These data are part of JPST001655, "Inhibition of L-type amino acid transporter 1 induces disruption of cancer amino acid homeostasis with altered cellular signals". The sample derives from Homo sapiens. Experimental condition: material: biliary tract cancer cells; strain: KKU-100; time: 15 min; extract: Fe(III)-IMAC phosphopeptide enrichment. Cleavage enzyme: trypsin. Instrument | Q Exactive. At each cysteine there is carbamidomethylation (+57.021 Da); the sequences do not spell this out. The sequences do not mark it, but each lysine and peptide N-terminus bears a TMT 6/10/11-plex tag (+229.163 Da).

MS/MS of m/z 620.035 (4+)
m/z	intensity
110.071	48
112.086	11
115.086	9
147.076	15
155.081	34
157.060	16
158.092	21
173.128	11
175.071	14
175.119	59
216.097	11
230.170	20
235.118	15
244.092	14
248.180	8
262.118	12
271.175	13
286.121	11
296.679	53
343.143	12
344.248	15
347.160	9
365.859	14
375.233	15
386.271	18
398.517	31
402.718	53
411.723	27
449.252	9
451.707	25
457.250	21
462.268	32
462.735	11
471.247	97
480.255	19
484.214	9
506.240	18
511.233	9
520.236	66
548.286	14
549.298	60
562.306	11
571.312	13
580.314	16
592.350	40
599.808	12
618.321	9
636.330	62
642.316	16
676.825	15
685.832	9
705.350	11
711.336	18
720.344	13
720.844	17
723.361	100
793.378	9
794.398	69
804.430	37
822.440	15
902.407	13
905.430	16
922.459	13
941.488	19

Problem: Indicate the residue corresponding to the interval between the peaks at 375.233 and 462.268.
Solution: The gap equals 87.035 and corresponds to serine (S), which has a residue mass of 87.032.

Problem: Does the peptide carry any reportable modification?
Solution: Yes, record phosphorylation on S3.

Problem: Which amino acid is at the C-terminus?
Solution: R, arginine.

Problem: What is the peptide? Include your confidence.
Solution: RHS[Phospho]PDHPGMGSSQASSSSSLR [very strong, 99%]

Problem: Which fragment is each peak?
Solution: 175.12 -> y1 +R, 375.23 -> y3 +SL, 462.27 -> y4 +S, 549.30 -> y5 +S, 636.33 -> y6 +S, 723.36 -> y7 +S, 794.40 -> y8 +A, 922.46 -> y9 +Q, 386.27 -> b1 +R, 902.41 -> b5, 451.71 -> b5²⁺, 520.24 -> b6²⁺ +H, 347.16 -> b6³⁺, 398.52 -> b8³⁺ +PG, 158.09 -> y1-NH3, 271.18 -> y2-NH3, 618.32 -> y6-H2O, 705.35 -> y7-H2O, 905.43 -> y9-NH3, 592.35 -> b3-H3PO4, 296.68 -> b3-H3PO4²⁺, 804.43 -> b5-H3PO4, 402.72 -> b5-H3PO4²⁺, 941.49 -> b6-H3PO4, 471.25 -> b6-H3PO4²⁺, 511.23 -> b6-H2O²⁺, 548.29 -> b8-H3PO4²⁺, 642.32 -> b10-H3PO4²⁺, 685.83 -> b11-H3PO4²⁺, 793.38 -> b13-H3PO4²⁺, 147.08 -> int(SS-CO), 155.08 -> int(PG), 157.06 -> int(SS-H2O), 175.07 -> int(SS), 216.10 -> int(SQ), 235.12 -> int(HP), 286.12 -> int(PGM), 343.14 -> int(PGMG), 110.07 -> immonium H, 112.09 -> immonium R-NH3, 230.17 -> intact tag